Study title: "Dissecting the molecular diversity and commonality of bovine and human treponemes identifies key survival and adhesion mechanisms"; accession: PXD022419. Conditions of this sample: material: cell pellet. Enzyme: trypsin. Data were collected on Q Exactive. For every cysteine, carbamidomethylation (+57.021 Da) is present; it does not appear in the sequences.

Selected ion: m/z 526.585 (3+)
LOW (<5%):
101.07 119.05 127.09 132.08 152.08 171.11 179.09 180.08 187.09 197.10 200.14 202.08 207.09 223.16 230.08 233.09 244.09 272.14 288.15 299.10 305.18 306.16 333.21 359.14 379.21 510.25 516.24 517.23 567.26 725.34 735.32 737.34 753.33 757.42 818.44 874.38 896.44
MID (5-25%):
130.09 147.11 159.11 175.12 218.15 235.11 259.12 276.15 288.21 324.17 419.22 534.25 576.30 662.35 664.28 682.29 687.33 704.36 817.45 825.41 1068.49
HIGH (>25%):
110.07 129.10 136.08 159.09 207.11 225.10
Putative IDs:
- HSVWGDAYKDNSAK, very strong
Molecular formula: C69H100N20O23 | Calculated monoisotopic mass: 1576.7270 Da | Share of listed intensity explained: 79% | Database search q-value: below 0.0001 | From protein: Uncharacterized protein (HMPREF9195_00673, A0AA87NUT8) | Location: 26-39 | Residues the ladder does not order: H1-S2
Peak labels:
- 110.07: imm. H
- 136.08: imm. Y
- 129.10: y1-H2O
- 207.11: internal AY-CO
- 159.09: imm. W
- 225.10: b2
- 130.09: y1-NH3
- 147.11: y1
- 662.35: y6
- 534.25: y5
- 682.29: b6
- 218.15: y2
- 324.17: b3
- 235.11: internal AY
- 419.22: y4
- 1068.49: y10
- 825.41: y7
- 664.28: b6-H2O
- 753.33: b7
- 244.09: internal GDA
- 197.10: a2
- 517.23: y5-NH3
- 567.26: b5
- 230.08: internal DN
- 359.14: internal WGD
- 207.09: b2-H2O
- 735.32: b7-H2O
- 896.44: y8
- 516.24: y5-H2O
- 306.16: b3-H2O
- 305.18: y3
- 202.08: internal NS
- 510.25: b4
- 200.14: y2-H2O
- 725.34: a7